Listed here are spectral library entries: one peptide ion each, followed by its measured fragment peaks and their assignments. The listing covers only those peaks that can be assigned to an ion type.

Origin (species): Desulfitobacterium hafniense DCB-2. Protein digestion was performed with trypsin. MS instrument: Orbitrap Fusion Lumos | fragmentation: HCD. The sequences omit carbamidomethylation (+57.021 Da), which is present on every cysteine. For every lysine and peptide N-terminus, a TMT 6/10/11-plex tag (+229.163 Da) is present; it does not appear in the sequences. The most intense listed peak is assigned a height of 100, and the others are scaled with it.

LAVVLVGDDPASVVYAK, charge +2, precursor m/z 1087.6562
169.098 5 PA internal
230.172 71 intact tag
238.120 9 PAS-H2O internal
256.131 6 PAS internal
270.183 5 AVV internal
315.262 21 a1
343.257 45 b1
355.201 7 PASV internal
376.279 30 y1
386.300 11 a2
387.154 5 VGDD internal
414.295 93 b2
447.317 28 y2
454.270 4 PASVV internal
485.369 18 a3
513.365 100 b3
584.439 9 a4
610.382 40 y3
612.434 88 b4
697.524 5 a5
709.451 24 y4
725.519 58 b5
808.520 6 y5
824.588 18 b6
895.553 9 y6
996.638 8 b8
1063.644 31 y8
1064.647 34 y8 isotope
1111.666 18 b9
1112.668 20 b9 isotope
1178.672 4 y9
1179.675 6 y9 isotope
1350.722 6 y11
1351.724 9 y11 isotope
Probability correct: 0.99

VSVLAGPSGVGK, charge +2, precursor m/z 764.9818
230.171 100 intact tag
301.245 25 a1
329.240 31 b1
376.278 12 y1
388.278 6 a2
398.263 7 b2-H2O
416.273 51 b2
433.300 31 y2
487.347 22 a3
497.332 8 b3-H2O
515.342 39 b3
532.369 7 y3
589.391 10 y4
600.432 5 a4
628.427 31 b4
699.464 19 b5
756.483 11 b6
773.476 17 y6
830.498 27 y7
901.536 17 y8
1014.620 8 y9
Probability correct: 0.99

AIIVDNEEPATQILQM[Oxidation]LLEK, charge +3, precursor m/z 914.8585
141.103 13 PA-CO internal
169.098 26 PA internal
212.105 7 TQ-H2O internal
230.115 10 TQ internal
230.172 29 intact tag
242.151 13 QI internal
252.136 32 PAT-H2O internal
270.147 13 PAT internal
301.210 14 b1
376.279 36 y1
398.207 22 PATQ internal
414.295 29 b2
505.323 33 y2
527.380 46 b3
618.408 42 y3
626.449 40 b4
731.492 25 y4
741.477 47 b5
814.530 25 y5-CH4SO
855.521 21 b6
878.528 10 y5
942.590 24 y6-CH4SO
956.569 9 a7
984.564 38 b7
1055.674 23 y7-CH4SO
1085.613 12 a8
1096.588 9 b8-NH3
1113.607 100 b8
1281.697 7 b10
1282.698 8 b10 isotope
Probability correct: 0.99